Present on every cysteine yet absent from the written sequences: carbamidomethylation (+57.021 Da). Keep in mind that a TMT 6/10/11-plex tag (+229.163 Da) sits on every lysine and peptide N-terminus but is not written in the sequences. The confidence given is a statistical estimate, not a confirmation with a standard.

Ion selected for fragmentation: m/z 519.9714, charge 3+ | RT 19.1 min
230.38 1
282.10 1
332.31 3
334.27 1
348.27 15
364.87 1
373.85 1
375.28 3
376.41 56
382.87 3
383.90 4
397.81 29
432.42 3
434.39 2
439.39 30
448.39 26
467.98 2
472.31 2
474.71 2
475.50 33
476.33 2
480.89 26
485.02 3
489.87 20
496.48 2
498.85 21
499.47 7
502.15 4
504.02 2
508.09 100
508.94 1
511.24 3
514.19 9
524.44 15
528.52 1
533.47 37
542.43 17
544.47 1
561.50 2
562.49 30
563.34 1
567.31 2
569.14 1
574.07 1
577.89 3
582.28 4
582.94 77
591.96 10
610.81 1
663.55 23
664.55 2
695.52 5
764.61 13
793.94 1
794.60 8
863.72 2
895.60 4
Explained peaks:
mz,ion
376.41,y1 +K
475.50,y2 +V
562.49,y3 +S
663.55,y4 +T
332.31,y4^2+
764.61,y5 +T
382.87,y5^2+
432.42,y6^2+ +V
695.52,b4
348.27,b4^2+
794.60,b5 +V
397.81,b5^2+
895.60,b6 +T
448.39,b6^2+
498.85,b7^2+ +T
542.43,b8^2+ +S
591.96,b9^2+ +V
439.39,b6-H2O^2+
489.87,b7-H2O^2+
533.47,b8-H2O^2+
582.94,b9-H2O^2+
514.19,p-H2O^3+
476.33,y2 13C
563.34,y3 13C
664.55,y4 13C
Sequences that fit:
1) HEAQVTTSVK, probability 0.99
Formula: C62[13C]8H118N16[15N]2O21; Calculated monoisotopic mass: 1556.8928 Da; Mass error: -0.3 ppm; Intensity explained: 70%; Cleavages seen: 6 of 9; Protein: Obscurin (Obscn, A2AAJ9); Observed mass: 1556.892 Da; Residues whose order the peaks leave open: H1-Q4

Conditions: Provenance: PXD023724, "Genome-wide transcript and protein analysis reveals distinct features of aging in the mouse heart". Organism(s): Mus musculus. Cross-sectional aging study of hearts from genetically diverse Diversity Outbred mice at 6, 12 and 18 months of age, combining transcriptome and TMT proteome data to find age-related changes and genetic loci modulating them. Ten mice of mixed age and sex were labelled per TMT 10-plex batch, and each batch was fractionated. Experimental condition: strain: Diversity Outbred; material: heart; mixed in run: 10 mice of ages 6, 12 and 18 months, both sexes. For digestion, trypsin was used. Setup: Orbitrap Fusion, CID. Expect fragment mass errors of up to 0.5 m/z.